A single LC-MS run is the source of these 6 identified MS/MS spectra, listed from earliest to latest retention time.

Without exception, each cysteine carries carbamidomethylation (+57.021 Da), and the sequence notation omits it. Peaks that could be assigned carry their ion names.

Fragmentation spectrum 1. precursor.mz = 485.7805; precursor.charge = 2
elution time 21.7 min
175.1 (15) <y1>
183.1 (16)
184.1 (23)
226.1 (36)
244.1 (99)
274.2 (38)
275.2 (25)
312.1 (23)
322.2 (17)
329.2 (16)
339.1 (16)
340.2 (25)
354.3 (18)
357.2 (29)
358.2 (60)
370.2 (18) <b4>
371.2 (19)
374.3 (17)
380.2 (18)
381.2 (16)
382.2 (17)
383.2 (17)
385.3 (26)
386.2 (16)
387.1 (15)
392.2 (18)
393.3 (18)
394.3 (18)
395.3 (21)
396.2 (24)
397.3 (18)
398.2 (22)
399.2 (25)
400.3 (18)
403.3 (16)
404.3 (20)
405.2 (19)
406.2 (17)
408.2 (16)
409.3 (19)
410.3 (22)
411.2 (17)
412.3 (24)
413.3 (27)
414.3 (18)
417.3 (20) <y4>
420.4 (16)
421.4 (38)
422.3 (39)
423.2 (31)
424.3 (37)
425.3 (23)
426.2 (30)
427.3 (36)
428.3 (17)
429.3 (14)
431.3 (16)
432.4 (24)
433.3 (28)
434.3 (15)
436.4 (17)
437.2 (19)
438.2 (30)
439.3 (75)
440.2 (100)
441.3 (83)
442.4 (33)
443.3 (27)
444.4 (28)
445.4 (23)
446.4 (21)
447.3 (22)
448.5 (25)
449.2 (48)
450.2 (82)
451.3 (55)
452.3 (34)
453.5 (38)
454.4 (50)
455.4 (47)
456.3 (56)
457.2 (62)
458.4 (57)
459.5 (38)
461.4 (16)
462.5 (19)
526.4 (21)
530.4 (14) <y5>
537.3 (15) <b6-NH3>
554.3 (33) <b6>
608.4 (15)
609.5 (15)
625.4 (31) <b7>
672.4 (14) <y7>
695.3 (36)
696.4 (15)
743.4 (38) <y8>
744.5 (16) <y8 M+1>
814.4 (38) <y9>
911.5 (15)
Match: RAAAALANGR
Estimated confidence: probable, 90%
Not ruled out: none close
PTMs: none; Intensity explained: 9%; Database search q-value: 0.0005

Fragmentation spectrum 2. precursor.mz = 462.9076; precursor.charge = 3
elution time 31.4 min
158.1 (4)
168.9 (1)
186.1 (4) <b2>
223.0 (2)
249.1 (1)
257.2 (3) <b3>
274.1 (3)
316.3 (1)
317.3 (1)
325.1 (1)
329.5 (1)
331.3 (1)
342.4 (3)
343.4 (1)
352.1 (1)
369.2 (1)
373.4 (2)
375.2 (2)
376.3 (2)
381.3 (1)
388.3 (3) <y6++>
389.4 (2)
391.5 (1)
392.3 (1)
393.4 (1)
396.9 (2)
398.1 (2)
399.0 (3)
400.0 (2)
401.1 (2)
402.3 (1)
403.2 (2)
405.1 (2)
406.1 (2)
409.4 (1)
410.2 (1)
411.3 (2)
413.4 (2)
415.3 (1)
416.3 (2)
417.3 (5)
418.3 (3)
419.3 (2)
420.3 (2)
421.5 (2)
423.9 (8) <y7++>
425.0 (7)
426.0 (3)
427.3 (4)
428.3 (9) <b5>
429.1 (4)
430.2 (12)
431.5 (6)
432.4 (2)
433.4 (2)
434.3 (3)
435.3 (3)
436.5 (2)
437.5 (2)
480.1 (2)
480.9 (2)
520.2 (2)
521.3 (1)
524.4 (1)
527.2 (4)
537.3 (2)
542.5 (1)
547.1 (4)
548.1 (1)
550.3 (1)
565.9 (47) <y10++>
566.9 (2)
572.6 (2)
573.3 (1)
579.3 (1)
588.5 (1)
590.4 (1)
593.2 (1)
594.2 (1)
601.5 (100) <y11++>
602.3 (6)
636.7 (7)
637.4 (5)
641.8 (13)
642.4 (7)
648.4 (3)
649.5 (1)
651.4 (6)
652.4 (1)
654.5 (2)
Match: NAAGNLALDSERR
Estimated confidence: secure, 99%
Not ruled out: none close
PTMs: none; Intensity explained: 45%; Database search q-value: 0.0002

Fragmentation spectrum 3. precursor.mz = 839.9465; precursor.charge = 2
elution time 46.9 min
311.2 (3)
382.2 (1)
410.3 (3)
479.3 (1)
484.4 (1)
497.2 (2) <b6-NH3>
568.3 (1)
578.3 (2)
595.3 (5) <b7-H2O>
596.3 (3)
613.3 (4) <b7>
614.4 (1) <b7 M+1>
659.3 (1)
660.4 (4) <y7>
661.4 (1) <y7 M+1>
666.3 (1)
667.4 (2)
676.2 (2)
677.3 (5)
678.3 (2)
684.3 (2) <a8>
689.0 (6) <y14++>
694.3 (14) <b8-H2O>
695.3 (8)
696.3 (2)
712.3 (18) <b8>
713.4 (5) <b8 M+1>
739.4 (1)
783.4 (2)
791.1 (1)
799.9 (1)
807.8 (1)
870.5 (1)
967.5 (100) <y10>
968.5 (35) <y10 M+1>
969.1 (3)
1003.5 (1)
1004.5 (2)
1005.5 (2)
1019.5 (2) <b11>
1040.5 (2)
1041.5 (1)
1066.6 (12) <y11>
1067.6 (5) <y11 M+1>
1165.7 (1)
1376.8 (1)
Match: SGASPNVVPPISANVGGR
Estimated confidence: probable, 90%
Not ruled out: none close
PTMs: none; Intensity explained: 78%; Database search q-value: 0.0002

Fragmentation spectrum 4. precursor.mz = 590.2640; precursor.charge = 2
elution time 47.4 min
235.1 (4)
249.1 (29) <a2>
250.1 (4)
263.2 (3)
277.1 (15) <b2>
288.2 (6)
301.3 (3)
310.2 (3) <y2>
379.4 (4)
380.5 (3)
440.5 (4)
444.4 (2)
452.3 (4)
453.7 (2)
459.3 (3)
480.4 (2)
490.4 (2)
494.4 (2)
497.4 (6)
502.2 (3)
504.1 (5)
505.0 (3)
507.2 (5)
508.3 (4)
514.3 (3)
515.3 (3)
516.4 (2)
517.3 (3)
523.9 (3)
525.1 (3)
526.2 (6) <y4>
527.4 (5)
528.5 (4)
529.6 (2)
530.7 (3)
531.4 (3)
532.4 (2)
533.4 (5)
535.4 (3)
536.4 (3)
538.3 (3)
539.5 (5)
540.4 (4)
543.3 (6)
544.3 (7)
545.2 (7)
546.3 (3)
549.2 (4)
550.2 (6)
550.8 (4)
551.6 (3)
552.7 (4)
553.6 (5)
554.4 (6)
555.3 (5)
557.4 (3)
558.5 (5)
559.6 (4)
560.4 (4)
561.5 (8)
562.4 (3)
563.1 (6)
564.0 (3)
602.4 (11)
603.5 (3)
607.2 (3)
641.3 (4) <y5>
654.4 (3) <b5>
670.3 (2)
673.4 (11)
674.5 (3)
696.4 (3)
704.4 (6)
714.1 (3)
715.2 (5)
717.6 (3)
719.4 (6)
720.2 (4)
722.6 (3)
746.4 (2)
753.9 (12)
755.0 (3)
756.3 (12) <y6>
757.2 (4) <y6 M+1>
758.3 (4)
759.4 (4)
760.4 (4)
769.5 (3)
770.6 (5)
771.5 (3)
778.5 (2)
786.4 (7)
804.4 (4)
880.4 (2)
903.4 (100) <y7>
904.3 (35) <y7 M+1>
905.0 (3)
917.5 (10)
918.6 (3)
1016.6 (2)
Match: YIFDDSEYK
Estimated confidence: secure, 99%
Not ruled out: none close
PTMs: none; Intensity explained: 37%; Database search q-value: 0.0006

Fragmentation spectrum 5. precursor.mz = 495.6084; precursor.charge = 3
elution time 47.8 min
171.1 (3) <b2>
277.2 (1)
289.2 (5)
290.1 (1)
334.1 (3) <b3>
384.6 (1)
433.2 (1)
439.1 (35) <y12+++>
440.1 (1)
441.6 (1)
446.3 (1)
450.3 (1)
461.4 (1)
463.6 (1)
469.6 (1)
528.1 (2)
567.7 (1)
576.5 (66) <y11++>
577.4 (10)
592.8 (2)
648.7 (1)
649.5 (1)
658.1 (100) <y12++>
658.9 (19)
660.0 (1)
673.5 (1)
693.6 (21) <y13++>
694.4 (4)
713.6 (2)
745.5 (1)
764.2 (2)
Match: VAYPLSHIEGALSK
Estimated confidence: probable, 90%
Not ruled out: none close
PTMs: none; Intensity explained: 78%; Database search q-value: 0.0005

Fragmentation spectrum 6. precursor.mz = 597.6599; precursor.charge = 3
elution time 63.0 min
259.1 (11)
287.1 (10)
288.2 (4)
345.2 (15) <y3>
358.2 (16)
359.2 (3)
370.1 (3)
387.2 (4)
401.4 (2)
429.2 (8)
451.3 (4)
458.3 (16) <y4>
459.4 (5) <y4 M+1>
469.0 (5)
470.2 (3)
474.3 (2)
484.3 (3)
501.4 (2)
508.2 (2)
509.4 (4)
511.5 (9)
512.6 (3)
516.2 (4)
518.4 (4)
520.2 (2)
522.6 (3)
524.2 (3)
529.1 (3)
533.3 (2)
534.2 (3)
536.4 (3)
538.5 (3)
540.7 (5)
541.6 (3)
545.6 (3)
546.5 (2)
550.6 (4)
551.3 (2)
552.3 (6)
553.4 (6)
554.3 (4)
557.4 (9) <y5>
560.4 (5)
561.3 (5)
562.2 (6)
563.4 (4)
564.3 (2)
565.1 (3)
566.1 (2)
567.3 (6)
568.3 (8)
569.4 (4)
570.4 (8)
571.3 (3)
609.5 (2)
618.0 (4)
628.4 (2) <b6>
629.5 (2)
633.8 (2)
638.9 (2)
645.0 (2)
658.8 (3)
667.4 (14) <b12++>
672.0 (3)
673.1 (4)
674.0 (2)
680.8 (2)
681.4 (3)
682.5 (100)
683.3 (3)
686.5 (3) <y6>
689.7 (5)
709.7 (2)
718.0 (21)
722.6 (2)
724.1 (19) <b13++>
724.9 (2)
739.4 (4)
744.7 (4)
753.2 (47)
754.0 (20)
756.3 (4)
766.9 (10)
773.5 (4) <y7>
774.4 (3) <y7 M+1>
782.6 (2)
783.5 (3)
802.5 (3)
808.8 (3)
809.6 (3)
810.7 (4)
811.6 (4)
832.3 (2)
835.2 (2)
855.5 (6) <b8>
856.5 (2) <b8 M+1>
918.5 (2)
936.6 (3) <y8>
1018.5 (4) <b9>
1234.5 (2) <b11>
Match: AVESQLQVYSEVIGLR
Estimated confidence: probable, 90%
Not ruled out: none close
PTMs: none; Intensity explained: 17%; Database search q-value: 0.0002

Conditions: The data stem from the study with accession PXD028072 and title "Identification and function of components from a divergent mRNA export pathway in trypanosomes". Biological source: Trypanosoma cruzi Dm28c. Experimental condition: strain: Dm28c; genotype: wild type. The proteins were cleaved with trypsin. MS used: LTQ Orbitrap XL ETD. MS2 resolution: low (0.5 m/z tolerance).